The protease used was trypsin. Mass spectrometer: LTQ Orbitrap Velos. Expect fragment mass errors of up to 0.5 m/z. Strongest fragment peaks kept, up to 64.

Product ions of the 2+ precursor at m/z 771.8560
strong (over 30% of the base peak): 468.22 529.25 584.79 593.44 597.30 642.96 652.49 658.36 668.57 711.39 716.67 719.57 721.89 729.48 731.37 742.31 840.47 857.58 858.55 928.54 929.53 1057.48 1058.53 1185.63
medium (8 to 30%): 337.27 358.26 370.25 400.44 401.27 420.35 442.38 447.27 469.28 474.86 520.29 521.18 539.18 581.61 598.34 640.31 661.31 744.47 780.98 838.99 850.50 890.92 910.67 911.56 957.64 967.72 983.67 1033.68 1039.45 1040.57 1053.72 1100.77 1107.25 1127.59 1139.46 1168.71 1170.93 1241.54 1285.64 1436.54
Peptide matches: {"EEVQEAQAESSAHK": "firm"}
Mods: none
Calculated monoisotopic mass: 1541.6958 Da
Precursor mass error: +1.1 ppm
Matched intensity: 47%
Residues the ladder does not order: S11-K14
Assignments:
337.27 y3-H2O
358.26 b3
442.38 y4
468.22 b4-H2O
529.25 y5
593.44 y11++
597.30 b5-H2O
640.31 y6-H2O
642.96 y12++
658.36 y6
729.48 y7
857.58 y8
858.55 y8 13C
911.56 y9-NH3
928.54 y9
929.53 y9 13C
1040.57 y10-NH3
1057.48 y10
1058.53 y10 13C
1185.63 y11
1241.54 b12-H2O